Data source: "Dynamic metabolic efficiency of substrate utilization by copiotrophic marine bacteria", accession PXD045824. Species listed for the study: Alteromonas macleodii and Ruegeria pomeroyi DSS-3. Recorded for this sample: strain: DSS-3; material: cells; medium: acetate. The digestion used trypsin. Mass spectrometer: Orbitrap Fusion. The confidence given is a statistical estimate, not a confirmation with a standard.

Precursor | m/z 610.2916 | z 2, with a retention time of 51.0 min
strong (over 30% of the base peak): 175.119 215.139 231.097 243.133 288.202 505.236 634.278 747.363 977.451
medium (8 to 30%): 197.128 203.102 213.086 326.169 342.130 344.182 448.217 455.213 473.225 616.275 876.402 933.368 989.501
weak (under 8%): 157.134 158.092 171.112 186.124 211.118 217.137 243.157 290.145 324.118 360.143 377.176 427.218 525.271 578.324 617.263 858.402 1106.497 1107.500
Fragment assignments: 175.119 -> y1+; 290.145 -> y2+; 377.176 -> y3+; 448.217 -> y4+; 505.236 -> y5+; 634.278 -> y6+; 747.363 -> y7+; 876.402 -> y8+; 977.451 -> y9+; 1106.497 -> y10+; 243.133 -> b2+; 344.182 -> b3+; 473.225 -> b4+; 158.092 -> y1-NH3+; 616.275 -> y6-H2O+; 858.402 -> y8-H2O+; 326.169 -> b3-H2O+; 455.213 -> b4-H2O+; 215.139 -> a2+; 203.102 -> ET-CO internal; 213.086 -> ET-H2O internal; 231.097 -> ET internal; 1107.500 -> y10+ isotope
Call: LETEIEGASDR
Probability correct: 0.99
PTMs: none
Theoretical neutral mass: 1218.5728 Da
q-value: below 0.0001
From protein: Acyltransferase family protein (SPO0339, Q5LXD2)
Residues: 221-231
Protein's organism: Ruegeria pomeroyi
Measured neutral mass: 1218.569 Da
Order not shown by the fragments: none